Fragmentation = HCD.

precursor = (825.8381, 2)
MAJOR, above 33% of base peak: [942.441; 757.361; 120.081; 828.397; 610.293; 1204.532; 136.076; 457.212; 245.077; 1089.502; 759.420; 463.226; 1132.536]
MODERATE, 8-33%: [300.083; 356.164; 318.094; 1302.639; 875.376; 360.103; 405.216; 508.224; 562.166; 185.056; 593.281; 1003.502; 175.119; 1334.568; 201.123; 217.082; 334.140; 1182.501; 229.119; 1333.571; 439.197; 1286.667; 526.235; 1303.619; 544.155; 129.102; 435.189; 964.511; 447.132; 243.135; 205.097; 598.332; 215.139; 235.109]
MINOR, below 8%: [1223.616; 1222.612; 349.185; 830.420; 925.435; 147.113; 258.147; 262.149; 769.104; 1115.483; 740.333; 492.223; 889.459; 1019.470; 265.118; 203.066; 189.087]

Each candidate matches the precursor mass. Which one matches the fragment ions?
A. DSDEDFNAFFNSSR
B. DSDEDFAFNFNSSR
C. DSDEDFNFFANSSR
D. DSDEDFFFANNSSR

A; DSDEDFNAFFNSSR.

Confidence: confident
Peak assignments:
* 120.081 = Imm-F
* 175.119 = y1
* 185.056 = b2-18
* 203.066 = b2
* 217.082 = internal DE-28
* 245.077 = internal DE
* 262.149 = y2
* 300.083 = b3-18
* 318.094 = b3
* 349.185 = y3
* 360.103 = internal DED
* 447.132 = b4
* 463.226 = y4
* 544.155 = b5-18
* 562.166 = b5
* 610.293 = y5
* 740.333 = y6-17
* 757.361 = y6
* 828.397 = y7
* 942.441 = y8
* 1089.502 = y9
* 1204.532 = y10
* 1333.571 = y11
* 1334.568 = y11 isotope